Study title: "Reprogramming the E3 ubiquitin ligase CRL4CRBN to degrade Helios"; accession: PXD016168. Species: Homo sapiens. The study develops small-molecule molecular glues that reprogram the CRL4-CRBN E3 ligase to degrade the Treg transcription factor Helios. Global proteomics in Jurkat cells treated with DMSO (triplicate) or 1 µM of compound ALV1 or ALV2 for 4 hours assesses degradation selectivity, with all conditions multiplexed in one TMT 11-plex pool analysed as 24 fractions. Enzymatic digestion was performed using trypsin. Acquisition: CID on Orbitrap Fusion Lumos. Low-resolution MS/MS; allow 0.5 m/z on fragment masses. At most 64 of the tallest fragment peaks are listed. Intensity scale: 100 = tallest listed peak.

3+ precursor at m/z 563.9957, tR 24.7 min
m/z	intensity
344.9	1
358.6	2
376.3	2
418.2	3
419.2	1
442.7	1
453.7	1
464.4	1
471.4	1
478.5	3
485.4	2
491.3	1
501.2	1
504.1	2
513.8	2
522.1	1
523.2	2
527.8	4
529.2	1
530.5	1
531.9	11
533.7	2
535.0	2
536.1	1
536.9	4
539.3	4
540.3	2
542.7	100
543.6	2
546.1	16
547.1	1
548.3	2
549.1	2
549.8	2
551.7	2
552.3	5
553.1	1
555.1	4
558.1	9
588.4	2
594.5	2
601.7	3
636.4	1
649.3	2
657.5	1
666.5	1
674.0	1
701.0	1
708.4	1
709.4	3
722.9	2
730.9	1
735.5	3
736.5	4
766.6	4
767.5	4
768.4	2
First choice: (tmt)-EK(tmt)PAAVATAM(ox)AR - probable
Molecular formula: C67[13C]8H130N18[15N]2O21S
Intensity explained: 5%
Bond coverage: 1 of 11
Neutral mass: 1688.965 Da
Assignments: parent-H2O+++ at 558.1; y7 at 735.5